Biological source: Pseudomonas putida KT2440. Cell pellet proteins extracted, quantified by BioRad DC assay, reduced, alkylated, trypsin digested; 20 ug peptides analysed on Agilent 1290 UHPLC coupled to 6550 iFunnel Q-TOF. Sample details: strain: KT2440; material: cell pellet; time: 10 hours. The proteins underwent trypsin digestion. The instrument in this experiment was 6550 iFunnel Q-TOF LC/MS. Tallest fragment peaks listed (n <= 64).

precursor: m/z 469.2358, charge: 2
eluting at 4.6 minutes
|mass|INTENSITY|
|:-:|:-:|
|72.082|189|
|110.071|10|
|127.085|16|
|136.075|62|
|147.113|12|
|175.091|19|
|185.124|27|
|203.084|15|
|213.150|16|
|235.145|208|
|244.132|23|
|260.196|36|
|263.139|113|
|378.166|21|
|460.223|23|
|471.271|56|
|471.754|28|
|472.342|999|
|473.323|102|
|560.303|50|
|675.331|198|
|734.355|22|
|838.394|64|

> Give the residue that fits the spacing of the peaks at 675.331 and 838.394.
Observed difference: 163.063. Matching residue: tyrosine (Y). Residue mass: 163.063.

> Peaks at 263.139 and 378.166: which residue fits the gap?
Gap 115.027: aspartate (D), residue mass 115.027.

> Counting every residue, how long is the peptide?
Residues: 8.

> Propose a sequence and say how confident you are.
VYDGENLK (very likely)

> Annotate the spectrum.
y1 = 147.113; y2 = 260.196; y5 = 560.303; y6 = 675.331; y7 = 838.394; b2 = 263.139; b3 = 378.166; a2 = 235.145; imm(V) = 72.082; imm(Y) = 136.075

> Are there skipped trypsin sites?
No, none.